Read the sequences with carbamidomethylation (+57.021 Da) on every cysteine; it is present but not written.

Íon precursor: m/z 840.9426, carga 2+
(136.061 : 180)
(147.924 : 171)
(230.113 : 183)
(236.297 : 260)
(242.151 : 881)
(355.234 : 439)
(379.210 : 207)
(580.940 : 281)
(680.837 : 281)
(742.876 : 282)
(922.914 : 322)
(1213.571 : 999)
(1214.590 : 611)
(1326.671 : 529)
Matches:
1. IQLIGGTWYGGEMKK 0.60
2. anything else 0.40
Measured neutral mass: 1679.871 Da
Peak assignments:
1213.571	y11
242.151	b2
1326.671	y12
355.234	b3

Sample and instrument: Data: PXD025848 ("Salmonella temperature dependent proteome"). The specimen is from Salmonella enterica subsp. enterica serovar Typhimurium str. 14028S. Sample conditions: strain: 14028s (NCTC 12023); genotype: wild type; material: whole cell lysate; treatment: growth temperature 20 °C; medium: LB medium. Digest: trypsin. These spectra were measured on Q Exactive.